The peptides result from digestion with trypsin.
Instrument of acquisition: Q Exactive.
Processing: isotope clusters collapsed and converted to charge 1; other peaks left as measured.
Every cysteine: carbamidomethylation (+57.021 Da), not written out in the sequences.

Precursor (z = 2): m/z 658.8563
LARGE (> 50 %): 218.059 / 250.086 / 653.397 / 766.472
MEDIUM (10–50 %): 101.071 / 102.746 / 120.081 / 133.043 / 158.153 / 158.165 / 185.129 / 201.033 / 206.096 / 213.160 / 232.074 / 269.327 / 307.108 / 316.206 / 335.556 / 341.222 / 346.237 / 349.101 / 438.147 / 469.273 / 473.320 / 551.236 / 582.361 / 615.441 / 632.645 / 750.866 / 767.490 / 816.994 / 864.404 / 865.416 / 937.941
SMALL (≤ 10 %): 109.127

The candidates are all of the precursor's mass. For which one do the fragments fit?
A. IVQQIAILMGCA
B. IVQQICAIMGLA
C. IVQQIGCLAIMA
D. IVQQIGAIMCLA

Select A (IVQQIAILMGCA). Ion types: b and y; matched: 10 for A, 4 for B, 4 for C and 4 for D.

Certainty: near certain, 99%
Ions assigned:
250.086	y2
218.059	internal GC
653.397	b6
766.472	b7
133.043	imm. C(cam)
551.236	y5
307.108	y3
438.147	y4
469.273	b4
185.129	internal IA
341.222	b3
213.160	b2
582.361	b5
232.074	y2-H2O
349.101	internal MGC
101.071	imm. Q